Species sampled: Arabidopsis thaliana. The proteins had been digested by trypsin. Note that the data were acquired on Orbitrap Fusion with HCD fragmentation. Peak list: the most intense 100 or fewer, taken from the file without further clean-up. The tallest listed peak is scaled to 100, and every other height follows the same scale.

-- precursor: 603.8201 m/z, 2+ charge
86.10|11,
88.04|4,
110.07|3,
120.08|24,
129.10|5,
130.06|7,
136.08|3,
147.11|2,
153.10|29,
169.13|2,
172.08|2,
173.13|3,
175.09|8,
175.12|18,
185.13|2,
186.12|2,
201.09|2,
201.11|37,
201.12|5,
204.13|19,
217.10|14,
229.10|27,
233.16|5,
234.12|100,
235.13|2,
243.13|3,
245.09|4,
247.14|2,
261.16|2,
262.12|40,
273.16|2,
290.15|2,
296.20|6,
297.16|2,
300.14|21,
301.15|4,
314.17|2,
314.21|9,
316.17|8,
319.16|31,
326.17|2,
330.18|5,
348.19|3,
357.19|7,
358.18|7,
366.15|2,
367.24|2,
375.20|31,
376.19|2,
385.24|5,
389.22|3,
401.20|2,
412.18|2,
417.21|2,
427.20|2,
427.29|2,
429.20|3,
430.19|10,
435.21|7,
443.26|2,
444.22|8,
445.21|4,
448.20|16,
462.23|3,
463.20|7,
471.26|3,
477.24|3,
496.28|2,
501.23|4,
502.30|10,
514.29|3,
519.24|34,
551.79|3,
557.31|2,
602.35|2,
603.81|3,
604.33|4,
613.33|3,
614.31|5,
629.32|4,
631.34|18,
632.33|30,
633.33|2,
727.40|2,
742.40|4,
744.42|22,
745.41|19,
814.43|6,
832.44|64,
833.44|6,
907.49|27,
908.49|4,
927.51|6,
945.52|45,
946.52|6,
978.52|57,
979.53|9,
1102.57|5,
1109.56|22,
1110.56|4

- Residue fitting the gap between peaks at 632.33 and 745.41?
  Gap 113.08: leucine or isoleucine (L/I), residue mass 113.08.

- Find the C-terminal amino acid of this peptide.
  Lysine (K)

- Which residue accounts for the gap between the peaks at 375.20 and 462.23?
  The two peaks differ by 87.03; this matches serine (S), residue mass 87.03.

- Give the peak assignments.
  [(147.11, "y(1)"), (204.13, "y(2)"), (319.16, "y(3)"), (448.20, "y(4)"), (519.24, "y(5)"), (632.33, "y(6)"), (745.41, "y(7)"), (832.44, "y(8)"), (945.52, "y(9)"), (262.12, "b(2)"), (375.20, "b(3)"), (462.23, "b(4)"), (129.10, "y(1)-H2O"), (186.12, "y(2)-H2O"), (301.15, "y(3)-H2O"), (430.19, "y(4)-H2O"), (501.23, "y(5)-H2O"), (614.31, "y(6)-H2O"), (727.40, "y(7)-H2O"), (814.43, "y(8)-H2O"), (927.51, "y(9)-H2O"), (245.09, "b(2)-NH3"), (357.19, "b(3)-H2O"), (358.18, "b(3)-NH3"), (444.22, "b(4)-H2O"), (445.21, "b(4)-NH3"), (557.31, "b(5)-H2O"), (234.12, "a(2)"), (173.13, "int LS-CO"), (185.13, "int LA"), (201.09, "int AE"), (201.12, "int LS"), (233.16, "int FL-CO"), (261.16, "int FL"), (296.20, "int LSL-H2O"), (314.17, "int LAE"), (314.21, "int LSL"), (330.18, "int FLS-H2O"), (348.19, "int FLS"), (385.24, "int SLLA"), (427.29, "int LSLL"), (429.20, "int LAEN[Deamidated]"), (86.10, "imm. L/I"), (120.08, "imm. F"), (235.13, "a(2) isotope"), (633.33, "y(6) isotope"), (833.44, "y(8) isotope"), (946.52, "y(9) isotope")]

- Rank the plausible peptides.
  1) NFLSLLAEN[Deamidated]GK 99%

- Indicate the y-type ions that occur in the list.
  y1, y2, y3, y4, y5, y6, y7, y8 and y9.

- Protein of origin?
  ATP synthase subunit O, mitochondrial (At5g13450, Q96251), residues 127 to 137 (not unique: other genes encoding it, 2).

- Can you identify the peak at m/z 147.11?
  That peak, m/z 147.11, is y(1): the last residue (K), charge 1+.

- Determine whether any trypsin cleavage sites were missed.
  None.